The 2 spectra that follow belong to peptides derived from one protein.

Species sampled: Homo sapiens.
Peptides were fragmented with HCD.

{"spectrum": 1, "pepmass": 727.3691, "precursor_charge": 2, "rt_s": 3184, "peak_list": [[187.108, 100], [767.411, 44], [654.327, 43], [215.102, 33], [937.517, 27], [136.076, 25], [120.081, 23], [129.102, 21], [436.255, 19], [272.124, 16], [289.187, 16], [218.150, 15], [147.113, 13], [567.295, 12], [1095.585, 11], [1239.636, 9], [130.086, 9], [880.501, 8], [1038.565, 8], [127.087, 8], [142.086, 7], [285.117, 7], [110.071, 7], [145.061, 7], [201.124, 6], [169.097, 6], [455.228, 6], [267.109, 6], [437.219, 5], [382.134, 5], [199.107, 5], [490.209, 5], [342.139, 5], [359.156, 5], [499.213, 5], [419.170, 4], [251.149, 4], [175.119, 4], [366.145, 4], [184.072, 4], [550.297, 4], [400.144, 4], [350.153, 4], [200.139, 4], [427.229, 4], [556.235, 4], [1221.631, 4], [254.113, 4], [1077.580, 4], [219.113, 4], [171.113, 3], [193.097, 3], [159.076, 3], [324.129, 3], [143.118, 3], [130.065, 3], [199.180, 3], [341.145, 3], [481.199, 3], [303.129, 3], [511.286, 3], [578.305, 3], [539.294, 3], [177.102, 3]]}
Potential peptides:
1. DVGSGTGILSMFAAK: almost certain, 99%
Peak labels:
120.08: immonium F
129.10: y1-H2O
130.09: y1-NH3
143.12: internal-GI-CO
145.06: internal-GS
147.11: y1
159.08: internal-GT
171.11: internal-GI
187.11: a2
200.14: y2-H2O
201.12: y2-NH3
215.10: b2
218.15: y2
219.11: internal-FA
254.11: b3-H2O
272.12: b3
289.19: y3
303.13: internal-GSGT
341.15: b4-H2O
350.15: internal-MFA
359.16: b4
436.26: y4
499.21: b6-H2O
539.29: y11-H2O²⁺
556.24: b7-H2O
567.30: y5
654.33: y6
767.41: y7
880.50: y8
937.52: y9
1038.57: y10
1077.58: y11-H2O
1095.59: y11
1221.63: y13-H2O
1239.64: y13

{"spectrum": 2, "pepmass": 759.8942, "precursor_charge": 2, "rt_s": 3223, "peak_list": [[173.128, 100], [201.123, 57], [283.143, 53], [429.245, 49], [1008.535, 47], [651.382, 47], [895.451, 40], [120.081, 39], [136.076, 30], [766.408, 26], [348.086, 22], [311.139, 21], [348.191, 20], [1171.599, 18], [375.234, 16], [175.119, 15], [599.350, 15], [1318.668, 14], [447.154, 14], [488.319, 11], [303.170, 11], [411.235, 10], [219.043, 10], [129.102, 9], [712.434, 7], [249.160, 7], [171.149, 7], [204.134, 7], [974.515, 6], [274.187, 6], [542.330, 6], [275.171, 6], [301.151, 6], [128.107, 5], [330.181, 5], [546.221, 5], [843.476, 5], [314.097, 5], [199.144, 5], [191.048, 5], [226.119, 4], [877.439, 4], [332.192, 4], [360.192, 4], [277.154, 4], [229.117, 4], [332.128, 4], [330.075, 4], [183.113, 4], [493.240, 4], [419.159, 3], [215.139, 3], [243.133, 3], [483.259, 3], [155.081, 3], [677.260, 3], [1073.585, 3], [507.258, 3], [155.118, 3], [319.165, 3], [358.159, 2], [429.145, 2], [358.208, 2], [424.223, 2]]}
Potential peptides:
1. TVFYLEDYLTVR: almost certain, 99%
Peak labels:
120.08: immonium F
136.08: immonium Y
173.13: a2
175.12: y1
183.11: b2-H2O
201.12: b2
215.14: internal-LT
243.13: internal-LE
249.16: internal-YL-CO
274.19: y2
277.15: internal-YL
283.14: internal-FY-CO
311.14: internal-FY
330.18: b3-H2O
348.19: b3
358.16: internal-LED
358.21: y3-NH3
375.23: y3
424.22: internal-FYL
488.32: y4
493.24: b4-H2O
651.38: y5
766.41: y6
877.44: y7-H2O
895.45: y7
1008.54: y8
1171.60: y9
1318.67: y10

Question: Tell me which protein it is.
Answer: Protein arginine N-methyltransferase 8 (PRMT8, Q9NR22).

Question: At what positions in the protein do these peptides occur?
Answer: DVGSGTGILSMFAAK (117-131), TVFYLEDYLTVR (338-349).

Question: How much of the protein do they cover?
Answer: Covered residues: 27/394 (7%).